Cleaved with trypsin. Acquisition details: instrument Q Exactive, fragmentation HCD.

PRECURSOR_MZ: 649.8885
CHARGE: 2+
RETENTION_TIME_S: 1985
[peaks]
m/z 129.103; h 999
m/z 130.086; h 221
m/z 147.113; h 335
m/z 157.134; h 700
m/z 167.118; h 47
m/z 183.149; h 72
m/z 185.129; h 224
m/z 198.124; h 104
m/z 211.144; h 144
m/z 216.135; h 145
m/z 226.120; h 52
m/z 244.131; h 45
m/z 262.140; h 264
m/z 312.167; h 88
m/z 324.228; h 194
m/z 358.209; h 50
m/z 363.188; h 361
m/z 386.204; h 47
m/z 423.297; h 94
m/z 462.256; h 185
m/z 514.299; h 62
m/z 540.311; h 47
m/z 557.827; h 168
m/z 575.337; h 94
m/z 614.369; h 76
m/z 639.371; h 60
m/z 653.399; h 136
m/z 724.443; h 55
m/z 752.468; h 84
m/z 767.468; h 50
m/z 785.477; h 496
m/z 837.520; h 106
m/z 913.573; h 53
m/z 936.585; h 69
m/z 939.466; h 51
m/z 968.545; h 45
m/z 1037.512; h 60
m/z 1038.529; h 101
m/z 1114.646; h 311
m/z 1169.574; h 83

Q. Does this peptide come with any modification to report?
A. No reportable modification.

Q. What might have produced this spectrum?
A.
#1 ALGGSKPLIVTDK [0.99]

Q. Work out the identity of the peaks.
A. y1-H2O at 129.10, y1-NH3 at 130.09, y1 at 147.11, a2 at 157.13, b2-H2O at 167.12, internal-PL-CO at 183.15, b2 at 185.13, internal-SK-H2O at 198.12, internal-PL at 211.14, internal-SK at 216.14, y2-H2O at 244.13, y2 at 262.14, internal-PLI at 324.23, a5 at 358.21, y3 at 363.19, b5 at 386.20, internal-PLIV at 423.30, y4 at 462.26, b6 at 514.30, y11²⁺ at 557.83, y5 at 575.34, y12²⁺ at 614.37, internal-PLIVTD at 639.37, b8 at 724.44, y7-H2O at 767.47, y7 at 785.48, b9 at 837.52, y8 at 913.57, b10 at 936.59, y11 at 1114.65